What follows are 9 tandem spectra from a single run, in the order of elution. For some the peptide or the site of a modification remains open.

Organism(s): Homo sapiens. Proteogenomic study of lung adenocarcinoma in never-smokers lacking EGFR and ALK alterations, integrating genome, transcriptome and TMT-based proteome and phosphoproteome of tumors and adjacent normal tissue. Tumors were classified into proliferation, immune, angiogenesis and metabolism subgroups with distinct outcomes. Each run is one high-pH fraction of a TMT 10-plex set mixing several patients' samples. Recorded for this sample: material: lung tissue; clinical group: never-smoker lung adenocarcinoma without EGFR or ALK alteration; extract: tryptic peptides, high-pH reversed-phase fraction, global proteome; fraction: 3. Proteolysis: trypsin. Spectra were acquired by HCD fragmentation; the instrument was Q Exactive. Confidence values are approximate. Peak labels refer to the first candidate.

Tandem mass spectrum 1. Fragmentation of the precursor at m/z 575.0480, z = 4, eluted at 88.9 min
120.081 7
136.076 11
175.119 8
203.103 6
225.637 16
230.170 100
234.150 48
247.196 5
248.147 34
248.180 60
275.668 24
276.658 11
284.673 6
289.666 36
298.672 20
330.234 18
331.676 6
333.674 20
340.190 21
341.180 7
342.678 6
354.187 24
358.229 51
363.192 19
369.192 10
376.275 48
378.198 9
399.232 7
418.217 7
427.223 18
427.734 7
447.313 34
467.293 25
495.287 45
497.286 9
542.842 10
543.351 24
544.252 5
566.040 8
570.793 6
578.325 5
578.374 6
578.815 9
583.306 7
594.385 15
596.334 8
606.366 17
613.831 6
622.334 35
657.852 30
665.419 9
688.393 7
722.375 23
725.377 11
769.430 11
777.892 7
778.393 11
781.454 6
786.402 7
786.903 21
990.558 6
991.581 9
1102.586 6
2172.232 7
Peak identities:
imm. F: 120.081
imm. Y: 136.076
tag ion: 230.170
b2++: 248.147
b3-H2O++: 289.666
b3++: 298.672
a1: 330.234
b4-H2O++: 354.187
b1: 358.229
b4++: 363.192
y1: 376.275
b5-H2O++: 418.217
b5++: 427.223
y2: 447.313
a2: 467.293
b2: 495.287
y7++: 497.286
b3-H2O: 578.325
y8++: 578.815
y3: 594.385
b3: 596.334
y9++: 622.334
y10++: 657.852
y4: 665.419
y11++: 722.375
b4: 725.377
y12-NH3++: 777.892
y12-NH3++ iso1: 778.393
y12++: 786.402
y12++ iso1: 786.903
Likeliest peptide: (tmt)-QHTEQEASYGRDAFAK(tmt) via the M+1 peak (99%)
Elemental formula: C94[13C]8H156N26[15N]2O32
Explained intensity: 62%
Source protein: Unconventional myosin-Id (MYO1D, O94832)
Location: 330-345
Neutral mass: 2296.163 Da (M+1 peak)
Order not fixed by the main ion series: G10-D12

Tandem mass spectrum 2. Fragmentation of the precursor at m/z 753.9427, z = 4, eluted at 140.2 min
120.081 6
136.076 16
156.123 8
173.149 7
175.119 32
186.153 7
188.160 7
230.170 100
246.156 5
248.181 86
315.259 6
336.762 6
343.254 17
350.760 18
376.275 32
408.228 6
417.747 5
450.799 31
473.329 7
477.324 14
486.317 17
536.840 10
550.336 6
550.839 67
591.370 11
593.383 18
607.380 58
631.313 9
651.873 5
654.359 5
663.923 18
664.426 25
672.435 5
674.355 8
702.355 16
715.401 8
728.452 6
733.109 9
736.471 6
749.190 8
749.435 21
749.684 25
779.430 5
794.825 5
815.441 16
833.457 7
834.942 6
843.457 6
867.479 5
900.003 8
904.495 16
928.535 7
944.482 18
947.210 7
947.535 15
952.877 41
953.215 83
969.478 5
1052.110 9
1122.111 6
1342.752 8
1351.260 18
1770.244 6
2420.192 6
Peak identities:
y1: 175.119
tag ion: 230.170
y2: 246.156
a1: 315.259
b1: 343.254
b2++: 350.760
b4++: 450.799
b5++: 486.317
b6++: 550.839
b7++: 607.380
y5: 631.313
b8++: 663.923
b8++ iso1: 664.426
y6: 702.355
y10++: 715.401
internal QK(tmt)EL: 728.452
b13+++: 733.109
prec-H2O++++: 749.190
prec-NH3++++: 749.435
prec-NH3++++ iso1: 749.684
y11++: 779.430
y7: 815.441
y12-NH3++: 834.942
y12++: 843.457
y13++: 900.003
y8: 944.482
y14-H2O++: 947.535
Likeliest peptide: (tmt)-LK(tmt)AEAELLQQQK(tmt)ELAQEQAR via the M+1 peak (99%)
Elemental formula: C123[13C]12H230N33[15N]3O40
Explained intensity: 53%
Source protein: Plectin (PLEC, Q15149)
Location: 2462-2481
Neutral mass: 3011.742 Da (M+1 peak)
Order not fixed by the main ion series: A3-E4, Q11-K12, Q16-Q18

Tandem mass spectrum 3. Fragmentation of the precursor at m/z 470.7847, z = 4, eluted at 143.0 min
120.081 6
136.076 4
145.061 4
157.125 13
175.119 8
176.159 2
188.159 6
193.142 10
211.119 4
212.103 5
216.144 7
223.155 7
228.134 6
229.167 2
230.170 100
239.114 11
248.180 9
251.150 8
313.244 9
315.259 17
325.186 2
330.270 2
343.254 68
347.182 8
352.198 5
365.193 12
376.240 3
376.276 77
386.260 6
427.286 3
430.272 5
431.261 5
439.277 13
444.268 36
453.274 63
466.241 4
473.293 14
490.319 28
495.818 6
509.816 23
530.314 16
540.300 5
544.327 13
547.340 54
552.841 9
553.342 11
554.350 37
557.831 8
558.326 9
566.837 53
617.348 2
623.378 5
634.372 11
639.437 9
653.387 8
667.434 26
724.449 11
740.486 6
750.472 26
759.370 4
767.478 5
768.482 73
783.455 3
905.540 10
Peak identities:
internal SG: 145.061
internal TH-CO: 211.119
internal PN: 212.103
internal HL-CO: 223.155
internal NL: 228.134
tag ion: 230.170
internal TH: 239.114
internal HL: 251.150
a1: 315.259
internal PNL: 325.186
b1: 343.254
internal LTH: 352.198
internal HLN: 365.193
y1: 376.276
b6-H2O++: 444.268
b6++: 453.274
internal NLTH: 466.241
y2-NH3: 473.293
y2: 490.319
b7++: 509.816
y3-NH3: 530.314
y3: 547.340
b3: 554.350
b8-H2O++: 557.831
b8-NH3++: 558.326
b8++: 566.837
y4-NH3: 617.348
b9++: 623.378
y4: 634.372
a4: 639.437
b4: 667.434
a5: 740.486
b5-H2O: 750.472
b5: 768.482
b6: 905.540
Likeliest peptide: (tmt)-LPNLTHLNLSGNK(tmt) via the M+1 peak (99%)
Elemental formula: C78[13C]8H145N21[15N]2O23
Explained intensity: 81%
Source protein: Acidic leucine-rich nuclear phosphoprotein 32 family member B (ANP32B, Q92688)
Location: 87-99
Neutral mass: 1879.110 Da (M+1 peak)
Order not fixed by the main ion series: P2-N3

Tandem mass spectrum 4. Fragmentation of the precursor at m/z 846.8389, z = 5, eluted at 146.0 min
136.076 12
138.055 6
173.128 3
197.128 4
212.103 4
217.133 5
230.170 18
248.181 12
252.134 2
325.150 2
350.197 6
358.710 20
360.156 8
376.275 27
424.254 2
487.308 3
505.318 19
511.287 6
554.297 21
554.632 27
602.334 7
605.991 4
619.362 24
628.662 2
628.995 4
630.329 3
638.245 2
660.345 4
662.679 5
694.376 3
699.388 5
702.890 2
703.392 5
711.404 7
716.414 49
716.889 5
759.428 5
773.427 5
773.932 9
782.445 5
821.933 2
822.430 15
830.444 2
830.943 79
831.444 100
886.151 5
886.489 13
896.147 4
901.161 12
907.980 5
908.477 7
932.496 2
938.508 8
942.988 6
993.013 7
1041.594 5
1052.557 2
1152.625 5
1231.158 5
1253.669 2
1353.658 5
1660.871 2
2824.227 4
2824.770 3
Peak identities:
imm. Y: 136.076
internal PN: 212.103
tag ion: 230.170
y4-NH3++: 350.197
y4++: 358.710
internal PFD: 360.156
y1: 376.275
y2-H2O: 487.308
y2: 505.318
b12+++: 554.297
b12+++ iso1: 554.632
y3-NH3: 602.334
y3: 619.362
internal PFDYD: 638.245
b9++: 660.345
y4-NH3: 699.388
y4: 716.414
b10++: 716.889
b11++: 773.427
b11++ iso1: 773.932
b12-H2O++: 821.933
b12-NH3++: 822.430
b12++: 830.943
y5: 831.444
b14++: 907.980
b14++ iso1: 908.477
b15-NH3++: 942.988
b16-H2O++: 993.013
y9: 1353.658
b12: 1660.871
Likeliest peptide: (tmt)-RYC(cam)VRPNSGIIDPGSTVTVSVM(ox)LQPFDYDPNEK(tmt) via the M+1 peak (75%) / (tmt)-RYC(cam)VRPNSGIIDP(ox)GSTVTVSVMLQPFDYDPNEK(tmt) via the M+1 peak (10%) / something unlisted (15%)
The fragments leave the site open.
Source protein: Vesicle-associated membrane protein-associated protein A (VAPA, Q9P0L0)
Location: 58-90
Neutral mass: 4229.158 Da (M+1 peak)

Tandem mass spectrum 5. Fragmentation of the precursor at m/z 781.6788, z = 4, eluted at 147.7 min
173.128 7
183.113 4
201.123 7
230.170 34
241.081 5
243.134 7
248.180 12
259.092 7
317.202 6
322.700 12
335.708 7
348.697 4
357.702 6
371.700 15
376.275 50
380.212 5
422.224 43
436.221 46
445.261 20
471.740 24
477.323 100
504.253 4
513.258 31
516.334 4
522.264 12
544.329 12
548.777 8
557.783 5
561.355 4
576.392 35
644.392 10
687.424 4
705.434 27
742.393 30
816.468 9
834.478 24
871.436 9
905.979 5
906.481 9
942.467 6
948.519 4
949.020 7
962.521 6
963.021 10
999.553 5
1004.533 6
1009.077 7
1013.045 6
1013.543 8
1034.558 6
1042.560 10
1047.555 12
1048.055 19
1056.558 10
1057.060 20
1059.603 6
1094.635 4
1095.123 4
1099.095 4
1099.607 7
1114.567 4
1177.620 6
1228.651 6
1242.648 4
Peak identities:
tag ion: 230.170
b1: 317.202
y1: 376.275
b2: 445.261
y2: 477.323
a3: 516.334
b3: 544.329
y3: 576.392
y4-H2O: 687.424
y4: 705.434
b5-CH4SO: 742.393
y5-H2O: 816.468
y5: 834.478
b6-CH4SO: 871.436
b7-CH4SO: 942.467
Likeliest peptide: (tmt)-SQVM(ox)DEATALQLREGLTSIEEVTK(tmt) via the M+1 peak (85%) / (tmt)-SQVM(ox)DEATALQ(deam)LREGLTSIEEVTK(tmt) (5%)
The extra dalton could be deamidation or an isotope peak.
Elemental formula: C127[13C]8H230N32[15N]2O47S
Explained intensity: 43%
Source protein: Plectin (PLEC, Q15149)
Location: 4037-4060
Neutral mass: 3122.686 Da (M+1 peak)
Order not fixed by the main ion series: M4-I19

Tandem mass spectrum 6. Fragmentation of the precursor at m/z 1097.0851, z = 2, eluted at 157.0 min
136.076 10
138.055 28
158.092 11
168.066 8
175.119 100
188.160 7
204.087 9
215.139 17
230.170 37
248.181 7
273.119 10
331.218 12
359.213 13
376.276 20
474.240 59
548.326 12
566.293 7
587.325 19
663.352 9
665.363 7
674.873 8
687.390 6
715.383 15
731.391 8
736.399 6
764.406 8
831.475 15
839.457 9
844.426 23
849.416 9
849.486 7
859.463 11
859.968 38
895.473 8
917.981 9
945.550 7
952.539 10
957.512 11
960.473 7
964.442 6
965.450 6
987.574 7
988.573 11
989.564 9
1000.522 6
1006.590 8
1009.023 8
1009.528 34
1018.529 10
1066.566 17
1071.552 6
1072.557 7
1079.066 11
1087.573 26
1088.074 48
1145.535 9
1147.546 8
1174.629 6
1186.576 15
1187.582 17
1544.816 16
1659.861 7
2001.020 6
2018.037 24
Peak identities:
imm. Y: 136.076
y1-NH3: 158.092
y1: 175.119
tag ion: 230.170
y2-NH3: 273.119
a1: 331.218
b1: 359.213
b2: 474.240
y4: 566.293
b3: 587.325
y5: 665.363
a4: 687.390
b4: 715.383
y6: 736.399
y7-H2O: 831.475
b5: 844.426
y7: 849.486
y14++: 859.463
y14++ iso1: 859.968
b6: 957.512
y8-H2O: 987.574
y8-H2O iso1: 988.573
b15-NH3++: 1000.522
b15++: 1009.023
b15++ iso1: 1009.528
b7: 1071.552
b7 iso1: 1072.557
prec-NH3++: 1087.573
prec-NH3++ iso1: 1088.074
b8: 1186.576
b8 iso1: 1187.582
Likeliest peptide: (tmt)-EDLQELNDRLAVYIDR via the M+2 peak (98%)
Elemental formula: C92[13C]4H156N25[15N]O32
Explained intensity: 64%
Source protein: Prelamin-A/C (LMNA, P02545)
Location: 33-48
Neutral mass: 2192.156 Da (M+2 peak)
Order not fixed by the main ion series: Y13-D15

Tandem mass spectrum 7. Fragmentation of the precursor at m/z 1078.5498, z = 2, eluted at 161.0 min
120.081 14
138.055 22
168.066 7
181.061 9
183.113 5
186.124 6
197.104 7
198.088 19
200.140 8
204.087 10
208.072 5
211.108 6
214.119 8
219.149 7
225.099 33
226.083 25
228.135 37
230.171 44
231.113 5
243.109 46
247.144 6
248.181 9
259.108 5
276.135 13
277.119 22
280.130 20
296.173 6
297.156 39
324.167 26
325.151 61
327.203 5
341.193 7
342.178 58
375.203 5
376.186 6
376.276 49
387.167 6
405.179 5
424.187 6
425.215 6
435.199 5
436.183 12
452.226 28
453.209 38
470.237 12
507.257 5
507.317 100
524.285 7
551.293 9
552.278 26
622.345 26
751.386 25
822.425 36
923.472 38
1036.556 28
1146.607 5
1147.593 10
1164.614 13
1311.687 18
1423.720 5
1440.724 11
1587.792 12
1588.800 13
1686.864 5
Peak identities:
imm. F: 120.081
internal NV-CO: 186.124
internal VQ-CO: 200.140
internal NV: 214.119
internal VF-CO: 219.149
b2-H2O: 225.099
b2-NH3: 226.083
internal VQ: 228.135
tag ion: 230.171
b2: 243.109
internal VF: 247.144
internal FE-H2O: 259.108
internal FQ: 276.135
internal FE: 277.119
b3-H2O: 324.167
b3-NH3: 325.151
internal VQV: 327.203
b3: 342.178
internal QVF: 375.203
internal VFE: 376.186
y1: 376.276
internal EFQ-H2O: 387.167
internal EFQ: 405.179
internal FEF: 424.187
b4-H2O: 452.226
b4-NH3: 453.209
b4: 470.237
y2: 507.317
b5-H2O: 551.293
b5-NH3: 552.278
y3: 622.345
y4: 751.386
y5: 822.425
y6: 923.472
y7: 1036.556
y8-H2O: 1146.607
y8-NH3: 1147.593
y8: 1164.614
y9: 1311.687
y10: 1440.724
y11: 1587.792
y11 iso1: 1588.800
y12: 1686.864
Likeliest peptide: QNVQVFEFQLTAEDMK(tmt) (99%)
Elemental formula: C93[13C]4H151N22[15N]O30S
Explained intensity: 82%
Source protein: Aldo-keto reductase family 1 member C3 (AKR1C3, P42330)
Location: 279-294
Neutral mass: 2155.085 Da
Order not fixed by the main ion series: Q1-N2

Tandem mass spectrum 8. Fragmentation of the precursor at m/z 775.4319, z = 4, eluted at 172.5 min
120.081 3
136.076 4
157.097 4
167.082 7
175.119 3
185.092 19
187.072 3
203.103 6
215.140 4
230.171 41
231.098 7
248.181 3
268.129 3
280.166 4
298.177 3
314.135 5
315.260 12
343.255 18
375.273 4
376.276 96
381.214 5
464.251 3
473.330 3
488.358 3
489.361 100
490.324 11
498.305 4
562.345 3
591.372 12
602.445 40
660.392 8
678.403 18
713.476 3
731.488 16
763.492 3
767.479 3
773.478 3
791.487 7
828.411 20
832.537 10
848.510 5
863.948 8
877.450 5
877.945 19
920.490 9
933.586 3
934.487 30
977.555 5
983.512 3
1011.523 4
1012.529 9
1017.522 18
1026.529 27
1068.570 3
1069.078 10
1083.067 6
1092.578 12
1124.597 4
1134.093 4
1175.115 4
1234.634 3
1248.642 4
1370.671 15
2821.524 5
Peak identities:
imm. F: 120.081
imm. Y: 136.076
internal PS-CO: 157.097
internal PS-H2O: 167.082
internal PS: 185.092
internal GE: 187.072
internal TT: 203.103
internal IT: 215.140
tag ion: 230.171
internal TE: 231.098
internal LPS-H2O: 280.166
internal LPS: 298.177
a1: 315.260
b1: 343.255
y1: 376.276
y2: 489.361
b2: 490.324
internal ERVL: 498.305
b3: 591.372
y3: 602.445
b4-H2O: 660.392
b4: 678.403
y4-H2O: 713.476
y4: 731.488
a5: 763.492
b5-H2O: 773.478
b5: 791.487
b12++: 828.411
y5: 832.537
b6: 848.510
b13++: 877.945
y6: 933.586
b14++: 934.487
b7: 977.555
b16-H2O++: 1017.522
b16++: 1026.529
b17++: 1083.067
b8: 1092.578
b18-H2O++: 1124.597
b19-H2O++: 1175.115
b20++: 1248.642
b10: 1370.671
Likeliest peptide: (tmt)-IFTSIGEDYDERVLPSITTEILK(tmt) via the M+1 peak (99%)
Elemental formula: C135[13C]8H231N29[15N]2O44
Explained intensity: 87%
Source protein: Prohibitin 1 (PHB1, P35232)
Location: 106-128
Neutral mass: 3097.698 Da (M+1 peak)
Order not fixed by the main ion series: Y9-D10, E11-R12, P15-S16

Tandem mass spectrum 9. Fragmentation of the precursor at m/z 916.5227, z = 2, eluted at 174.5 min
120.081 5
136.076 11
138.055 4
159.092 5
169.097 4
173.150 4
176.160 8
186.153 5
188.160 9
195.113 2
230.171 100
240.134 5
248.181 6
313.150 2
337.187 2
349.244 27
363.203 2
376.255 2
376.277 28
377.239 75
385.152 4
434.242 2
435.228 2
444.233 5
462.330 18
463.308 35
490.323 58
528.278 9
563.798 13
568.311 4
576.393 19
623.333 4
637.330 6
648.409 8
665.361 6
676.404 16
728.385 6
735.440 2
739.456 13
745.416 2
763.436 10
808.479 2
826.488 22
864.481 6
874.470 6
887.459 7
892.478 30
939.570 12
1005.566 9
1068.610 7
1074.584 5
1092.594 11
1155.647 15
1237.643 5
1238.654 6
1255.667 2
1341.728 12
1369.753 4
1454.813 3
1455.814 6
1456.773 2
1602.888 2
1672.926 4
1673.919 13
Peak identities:
imm. F: 120.081
imm. Y: 136.076
imm. W: 159.092
tag ion: 230.171
a1: 349.244
y1: 376.277
b1: 377.239
a2: 462.330
y2: 463.308
b2: 490.323
y3: 576.393
a3: 648.409
b3: 676.404
a4: 735.440
y4: 739.456
b4: 763.436
y5-H2O: 808.479
y5: 826.488
a5: 864.481
b5-H2O: 874.470
b5: 892.478
y6: 939.570
b6: 1005.566
y7: 1068.610
b7-H2O: 1074.584
b7: 1092.594
y8: 1155.647
b8-H2O: 1237.643
b8-H2O iso1: 1238.654
b8: 1255.667
y9: 1341.728
y10: 1454.813
y10 iso1: 1455.814
Likeliest peptide: (tmt)-FIWSEISYLSK(tmt) via the M+1 peak (99%)
Elemental formula: C83[13C]8H137N15[15N]2O22
Explained intensity: 80%
Source protein: Alpha-mannosidase 2 (MAN2A1, Q16706)
Location: 211-221
Neutral mass: 1831.031 Da (M+1 peak)
Order not fixed by the main ion series: none